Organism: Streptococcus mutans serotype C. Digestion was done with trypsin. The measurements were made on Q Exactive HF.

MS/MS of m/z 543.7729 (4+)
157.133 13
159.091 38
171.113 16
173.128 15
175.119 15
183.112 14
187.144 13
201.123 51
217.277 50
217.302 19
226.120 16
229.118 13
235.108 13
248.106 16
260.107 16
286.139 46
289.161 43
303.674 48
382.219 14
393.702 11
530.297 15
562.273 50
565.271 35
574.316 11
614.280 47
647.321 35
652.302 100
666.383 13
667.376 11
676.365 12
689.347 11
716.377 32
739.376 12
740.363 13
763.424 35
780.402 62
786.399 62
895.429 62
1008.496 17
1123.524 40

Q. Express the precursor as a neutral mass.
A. Taking the proton mass 1.00728 off the m/z and then multiplying by 4 gives 2171.062 Da.

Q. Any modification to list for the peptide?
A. Nope.

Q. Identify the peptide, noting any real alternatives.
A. SSIKNWYGIDLDKSFENR
ID confidence: very high

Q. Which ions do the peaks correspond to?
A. 159.09 (immonium W), 171.11 (int(GI)), 173.13 (int(SI-CO)), 175.12 (y1), 183.11 (int(SI-H2O)), 201.12 (int(SI)), 229.12 (int(ID)), 235.11 (int(SF)), 286.14 (int(GID)), 289.16 (y2), 530.30 (b5), 562.27 (y9++), 565.27 (y4), 647.32 (y11++), 652.30 (y5), 716.38 (b6), 780.40 (y6), 895.43 (y7), 1008.50 (y8), 1123.52 (y9)

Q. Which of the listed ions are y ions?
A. y1, y2, y4, y5, y6, y7, y8, y9 and y11.